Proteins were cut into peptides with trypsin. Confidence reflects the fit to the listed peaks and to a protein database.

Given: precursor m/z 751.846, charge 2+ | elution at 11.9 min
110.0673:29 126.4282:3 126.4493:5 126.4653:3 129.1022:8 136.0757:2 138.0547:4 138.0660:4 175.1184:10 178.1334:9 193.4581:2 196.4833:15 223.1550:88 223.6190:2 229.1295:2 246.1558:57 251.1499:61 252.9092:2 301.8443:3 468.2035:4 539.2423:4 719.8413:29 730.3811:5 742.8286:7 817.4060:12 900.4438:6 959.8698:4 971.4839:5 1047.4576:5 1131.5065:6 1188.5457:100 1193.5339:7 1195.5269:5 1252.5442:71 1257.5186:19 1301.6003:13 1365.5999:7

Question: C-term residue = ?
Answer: Arginine, R.

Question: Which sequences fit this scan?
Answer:
1) HIGC(+57.02)AM(+15.99)SGLQADAR [0.99]

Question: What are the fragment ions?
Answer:
  175.1184 y1
  223.1550 a2
  229.1295 y2-NH3
  246.1558 y2
  251.1499 b2
  468.2035 b4
  539.2423 b5
  719.8413 precursor-CH4SO++
  730.3811 y7
  742.8286 precursor-H2O++
  817.4060 y8
  971.4839 y10-CH4SO
  1188.5457 y12-CH4SO
  1193.5339 b12-CH4SO
  1195.5269 y11
  1252.5442 y12
  1257.5186 b12
  1365.5999 y13

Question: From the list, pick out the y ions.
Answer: y1, y2, y7, y8, y11, y12 and y13.

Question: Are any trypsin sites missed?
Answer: Count: 0.

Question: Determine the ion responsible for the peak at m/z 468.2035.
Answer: The identity of the m/z 468.2035 peak is b4: the first 4 residues (HIGC), charge 1+.